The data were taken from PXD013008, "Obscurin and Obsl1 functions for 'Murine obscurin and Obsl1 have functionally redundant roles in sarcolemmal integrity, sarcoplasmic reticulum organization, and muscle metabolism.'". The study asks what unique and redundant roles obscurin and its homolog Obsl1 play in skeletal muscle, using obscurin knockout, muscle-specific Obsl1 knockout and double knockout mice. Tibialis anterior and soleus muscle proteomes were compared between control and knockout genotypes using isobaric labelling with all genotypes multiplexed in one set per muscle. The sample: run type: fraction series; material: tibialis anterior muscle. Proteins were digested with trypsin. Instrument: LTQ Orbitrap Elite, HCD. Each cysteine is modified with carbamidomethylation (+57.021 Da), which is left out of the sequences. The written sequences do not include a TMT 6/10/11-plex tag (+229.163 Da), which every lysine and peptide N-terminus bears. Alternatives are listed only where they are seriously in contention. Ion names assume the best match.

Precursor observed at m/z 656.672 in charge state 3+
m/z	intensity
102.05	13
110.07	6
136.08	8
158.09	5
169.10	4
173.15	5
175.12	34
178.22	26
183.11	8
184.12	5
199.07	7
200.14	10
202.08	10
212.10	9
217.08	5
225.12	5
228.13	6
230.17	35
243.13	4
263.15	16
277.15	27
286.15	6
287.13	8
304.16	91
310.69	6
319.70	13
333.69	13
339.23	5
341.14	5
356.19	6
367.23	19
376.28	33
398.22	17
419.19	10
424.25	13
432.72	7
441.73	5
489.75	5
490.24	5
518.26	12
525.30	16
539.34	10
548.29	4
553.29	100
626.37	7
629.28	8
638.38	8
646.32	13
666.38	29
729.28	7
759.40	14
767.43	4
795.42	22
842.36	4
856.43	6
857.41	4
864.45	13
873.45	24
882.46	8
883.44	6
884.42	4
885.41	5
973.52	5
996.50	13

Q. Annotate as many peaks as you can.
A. 175.12 is y1 +R; 304.16 is y2 +E; 419.19 is y3 +D; 518.26 is y4 +V; 646.32 is y5 +Q; 759.40 is y6 +L; 873.45 is y7 +N; 367.23 is b1 +H; 184.12 is b1(2+); 424.25 is b2 +G; 553.29 is b3 +E; 277.15 is b3(2+); 666.38 is b4 +I; 333.69 is b4(2+); 795.42 is b5 +E; 398.22 is b5(2+); 882.46 is b6 +S; 441.73 is b6(2+); 996.50 is b7 +N; 548.29 is b8(2+) +V; 158.09 is y1-17; 286.15 is y2-18; 287.13 is y2-17; 629.28 is y5-17; 856.43 is y7-17; 864.45 is b6-18; 432.72 is b6-18(2+); 489.75 is b7-18(2+); 490.24 is b7-17(2+); 339.23 is a1; 525.30 is a3; 638.38 is a4; 767.43 is a5; 199.07 is internal ES-18; 200.14 is internal NL-28; 202.08 is internal SN; 217.08 is internal ES; 225.12 is internal EI-18; 228.13 is internal NL; 243.13 is internal EI; 356.19 is internal NLQ; 102.05 is imm(E); 110.07 is imm(H); 230.17 is tag ion

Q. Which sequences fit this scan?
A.
* HGEIESNVNLQVDER (prob. 99%)

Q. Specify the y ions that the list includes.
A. y1, y2, y3, y4, y5, y6 and y7.